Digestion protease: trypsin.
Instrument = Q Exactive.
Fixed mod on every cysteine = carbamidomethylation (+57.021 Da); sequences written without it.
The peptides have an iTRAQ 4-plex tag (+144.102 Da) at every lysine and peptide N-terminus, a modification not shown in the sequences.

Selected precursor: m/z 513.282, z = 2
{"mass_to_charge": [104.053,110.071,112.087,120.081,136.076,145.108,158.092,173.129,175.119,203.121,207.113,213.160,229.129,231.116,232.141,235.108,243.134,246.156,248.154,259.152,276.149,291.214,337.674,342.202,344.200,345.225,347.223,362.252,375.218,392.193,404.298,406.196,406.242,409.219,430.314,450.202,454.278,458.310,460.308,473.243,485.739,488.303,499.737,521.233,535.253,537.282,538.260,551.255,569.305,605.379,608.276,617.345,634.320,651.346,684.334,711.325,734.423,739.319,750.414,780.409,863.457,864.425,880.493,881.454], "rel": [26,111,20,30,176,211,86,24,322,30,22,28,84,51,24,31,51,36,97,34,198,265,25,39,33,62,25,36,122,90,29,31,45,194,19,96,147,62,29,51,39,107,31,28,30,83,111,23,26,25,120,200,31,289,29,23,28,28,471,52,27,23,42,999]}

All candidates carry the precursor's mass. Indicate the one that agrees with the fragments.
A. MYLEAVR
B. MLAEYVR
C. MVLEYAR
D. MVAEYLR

It's C: MVLEYAR. Matched b and y ions: 4 for A, 3 for B, 11 for C and 5 for D.

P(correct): 99%
Marked peaks: imm M (104.053); imm R-NH3 (112.087); imm Y (136.076); whole tag (145.108); y1-NH3 (158.092); y1 (175.119); internal-YA-CO (207.113); internal-VL (213.160); y2-NH3 (229.129); internal-YA (235.108); internal-LE (243.134); y2 (246.156); a1 (248.154); b1 (276.149); internal-VLE (342.202); a2 (347.223); b2 (375.218); y3-NH3 (392.193); internal-LEY (406.196); y3 (409.219); a3 (460.308); b3 (488.303); y4-NH3 (521.233); y4 (538.260); b4 (617.345); y5-NH3 (634.320); y5 (651.346); y6 (750.414); b5 (780.409)